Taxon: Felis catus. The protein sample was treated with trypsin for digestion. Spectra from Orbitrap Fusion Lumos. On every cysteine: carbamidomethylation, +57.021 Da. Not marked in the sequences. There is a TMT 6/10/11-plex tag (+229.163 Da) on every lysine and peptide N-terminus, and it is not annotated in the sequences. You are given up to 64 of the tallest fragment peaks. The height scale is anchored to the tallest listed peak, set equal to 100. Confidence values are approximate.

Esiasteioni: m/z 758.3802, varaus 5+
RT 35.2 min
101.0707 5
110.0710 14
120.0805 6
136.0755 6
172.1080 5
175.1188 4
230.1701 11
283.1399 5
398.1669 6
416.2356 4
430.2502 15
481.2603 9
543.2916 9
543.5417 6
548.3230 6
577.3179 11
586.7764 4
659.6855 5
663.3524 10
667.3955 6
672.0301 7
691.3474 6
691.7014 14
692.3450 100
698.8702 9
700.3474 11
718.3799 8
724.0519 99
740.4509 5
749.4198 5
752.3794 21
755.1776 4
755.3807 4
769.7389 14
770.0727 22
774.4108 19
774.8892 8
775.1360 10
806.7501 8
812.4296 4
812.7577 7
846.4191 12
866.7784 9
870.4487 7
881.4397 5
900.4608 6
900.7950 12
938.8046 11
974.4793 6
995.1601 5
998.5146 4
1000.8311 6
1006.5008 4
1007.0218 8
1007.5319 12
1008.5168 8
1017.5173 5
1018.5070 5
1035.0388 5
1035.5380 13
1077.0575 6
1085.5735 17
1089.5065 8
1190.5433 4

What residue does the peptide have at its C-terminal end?
Arginine, written R.

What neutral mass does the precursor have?
3786.865 Da; that is (m/z − 1.00728) times 5.

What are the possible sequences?
AEFDPGQDTYQHPPKDSSGQRVDVSPTSQR (99%)

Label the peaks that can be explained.
101.0707 → Q immonium
110.0710 → H immonium
120.0805 → F immonium
136.0755 → Y immonium
175.1188 → y1
230.1701 → cleaved tag
283.1399 → internal PGQ
398.1669 → internal DPGQ
430.2502 → b2
577.3179 → b3
667.3955 → internal PPKD
691.7014 → y17³⁺
692.3450 → b4
700.3474 → y13-NH3²⁺
724.0519 → y18³⁺
752.3794 → y14²⁺
769.7389 → y19³⁺
770.0727 → y19³⁺+i
774.4108 → y7
812.4296 → y20³⁺
812.7577 → y20³⁺+i
846.4191 → b6
866.7784 → y21³⁺
900.4608 → y22³⁺
900.7950 → y22³⁺+i
938.8046 → y23³⁺
974.4793 → b7
1089.5065 → b8
1190.5433 → b9

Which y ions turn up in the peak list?
y1, y7, y14, y17, y18, y19, y20, y21, y22 and y23.